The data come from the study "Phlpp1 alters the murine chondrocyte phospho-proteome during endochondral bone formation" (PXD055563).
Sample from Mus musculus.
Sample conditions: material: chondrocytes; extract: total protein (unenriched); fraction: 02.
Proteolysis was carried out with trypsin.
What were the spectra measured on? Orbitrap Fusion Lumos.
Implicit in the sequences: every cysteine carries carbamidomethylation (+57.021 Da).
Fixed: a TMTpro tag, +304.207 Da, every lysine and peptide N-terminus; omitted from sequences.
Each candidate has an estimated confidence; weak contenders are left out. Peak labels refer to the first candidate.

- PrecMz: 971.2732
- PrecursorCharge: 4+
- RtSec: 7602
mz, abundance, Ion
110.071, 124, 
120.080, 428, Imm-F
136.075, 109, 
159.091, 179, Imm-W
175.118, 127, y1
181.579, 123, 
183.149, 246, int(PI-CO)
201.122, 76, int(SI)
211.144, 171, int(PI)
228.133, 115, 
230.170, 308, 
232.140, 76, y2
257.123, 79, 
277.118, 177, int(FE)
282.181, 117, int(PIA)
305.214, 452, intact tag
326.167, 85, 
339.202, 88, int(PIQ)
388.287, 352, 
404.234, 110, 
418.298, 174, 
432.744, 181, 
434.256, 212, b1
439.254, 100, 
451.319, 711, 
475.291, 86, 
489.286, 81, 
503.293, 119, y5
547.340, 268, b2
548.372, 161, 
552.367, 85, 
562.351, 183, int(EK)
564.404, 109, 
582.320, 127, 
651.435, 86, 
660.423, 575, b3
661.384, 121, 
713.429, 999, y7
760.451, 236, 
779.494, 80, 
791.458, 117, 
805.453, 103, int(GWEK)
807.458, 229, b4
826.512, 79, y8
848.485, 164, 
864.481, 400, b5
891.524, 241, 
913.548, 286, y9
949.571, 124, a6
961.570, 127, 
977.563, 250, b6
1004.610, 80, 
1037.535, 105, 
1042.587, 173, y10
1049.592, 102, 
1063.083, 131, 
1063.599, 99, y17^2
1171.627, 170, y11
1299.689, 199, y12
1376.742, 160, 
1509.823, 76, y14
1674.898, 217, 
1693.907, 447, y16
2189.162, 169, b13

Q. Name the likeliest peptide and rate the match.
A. ELLM(+15.99)GIFEMGWEKPSPIQEESIPIALSGR
Reliability: very strong

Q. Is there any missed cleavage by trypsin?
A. None.

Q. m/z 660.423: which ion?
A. m/z 660.423 represents b3, namely the first 3 residues (ELL), charge 1+.

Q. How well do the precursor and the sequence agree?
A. The calculated m/z is 971.2724, so the error is +0.8 ppm.